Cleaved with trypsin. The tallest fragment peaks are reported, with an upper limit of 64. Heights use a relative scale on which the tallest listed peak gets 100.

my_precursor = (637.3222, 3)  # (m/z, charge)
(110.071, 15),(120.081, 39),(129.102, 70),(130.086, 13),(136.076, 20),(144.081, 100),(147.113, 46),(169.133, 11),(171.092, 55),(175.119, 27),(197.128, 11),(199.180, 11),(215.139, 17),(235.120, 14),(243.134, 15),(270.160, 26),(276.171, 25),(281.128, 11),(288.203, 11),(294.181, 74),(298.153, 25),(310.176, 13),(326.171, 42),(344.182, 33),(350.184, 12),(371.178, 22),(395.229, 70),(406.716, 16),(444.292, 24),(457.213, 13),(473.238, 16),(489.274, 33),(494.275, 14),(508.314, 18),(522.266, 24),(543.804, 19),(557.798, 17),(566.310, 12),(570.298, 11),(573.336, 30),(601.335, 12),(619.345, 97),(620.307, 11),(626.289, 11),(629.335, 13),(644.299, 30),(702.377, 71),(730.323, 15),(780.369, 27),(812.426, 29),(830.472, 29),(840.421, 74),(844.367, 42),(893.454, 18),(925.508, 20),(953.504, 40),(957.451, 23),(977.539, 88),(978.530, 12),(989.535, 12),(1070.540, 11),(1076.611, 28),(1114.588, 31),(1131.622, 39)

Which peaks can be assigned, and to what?
147.113 y1 +K | 310.176 y2 +Y | 457.213 y3 +M[Oxidation] | 570.298 y4 +L | 730.323 y5 +C[Carbamidomethyl] | 844.367 y6 +N | 957.451 y7 +L | 1070.540 y8 +L | 644.299 b6 | 371.178 b7(2+) +P | 840.421 b8 +V | 953.504 b9 +L | 129.102 y1-18 | 130.086 y1-17 | 780.369 y6-64 | 893.454 y7-64 | 626.289 b6-18 | 812.426 a8 | 925.508 a9 | 136.076 Imm-Y

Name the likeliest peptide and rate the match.
VDREGSPVLLNC[Carbamidomethyl]LM[Oxidation]YK
P(correct): 99%

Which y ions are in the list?
y1, y2, y3, y4, y5, y6, y7 and y8.

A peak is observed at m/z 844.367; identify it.
The annotation at m/z 844.367 is y6, which stands for the last 6 residues (NCLMYK), charge 1+.